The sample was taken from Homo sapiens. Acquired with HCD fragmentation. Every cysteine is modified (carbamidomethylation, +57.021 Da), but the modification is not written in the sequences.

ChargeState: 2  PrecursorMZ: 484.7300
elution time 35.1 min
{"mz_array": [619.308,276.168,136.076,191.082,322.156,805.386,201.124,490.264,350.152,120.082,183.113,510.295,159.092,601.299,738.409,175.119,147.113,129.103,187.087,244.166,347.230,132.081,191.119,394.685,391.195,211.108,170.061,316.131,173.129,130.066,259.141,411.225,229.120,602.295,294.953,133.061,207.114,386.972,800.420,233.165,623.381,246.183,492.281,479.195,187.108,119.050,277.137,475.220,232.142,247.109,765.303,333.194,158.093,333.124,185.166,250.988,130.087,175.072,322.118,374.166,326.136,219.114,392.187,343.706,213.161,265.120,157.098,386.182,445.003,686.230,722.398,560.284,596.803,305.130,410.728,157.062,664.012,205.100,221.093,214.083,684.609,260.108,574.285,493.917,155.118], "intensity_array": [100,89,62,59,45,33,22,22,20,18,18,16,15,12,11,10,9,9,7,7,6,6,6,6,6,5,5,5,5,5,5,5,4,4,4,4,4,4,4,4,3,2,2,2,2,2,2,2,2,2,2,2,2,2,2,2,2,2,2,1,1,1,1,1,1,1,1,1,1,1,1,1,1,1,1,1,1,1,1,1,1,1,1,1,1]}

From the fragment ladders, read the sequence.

With m/z 484.7300 and charge 2+, the precursor has a neutral mass of 967.445 Da.

y series, read from the C-terminus, starting from water plus a proton (19.018):
y1 175.119: +156.101 = R
y2 276.168: +101.049 = T
y3 391.195: +115.027 = D
y4 490.264: +99.069 = V
y5 619.308: +129.044 = E
y6 805.386: +186.078 = W
Gap from the last y ion to MH+: 163.07 = Y

For the b series, read from the N-terminus and start from a proton (1.007):
b2 350.152: +349.145 = possibly W + Y (order not shown)
b3 479.195: +129.043 = E

matched_peptide = YWEVDTR; calculated_mass = 967.440 Da.

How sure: near certain
Assignments:
m/z 136.076: Imm-Y
m/z 158.093: y1-NH3
m/z 159.092: Imm-W
m/z 175.119: y1
m/z 201.124: internal EV-CO
m/z 211.108: internal EV-H2O
m/z 229.120: internal EV
m/z 259.141: y2-NH3
m/z 276.168: y2
m/z 316.131: internal WE
m/z 322.156: a2
m/z 350.152: b2
m/z 374.166: y3-NH3
m/z 391.195: y3
m/z 394.685: y6-NH3^2
m/z 479.195: b3
m/z 490.264: y4
m/z 601.299: y5-H2O
m/z 619.308: y5
m/z 805.386: y6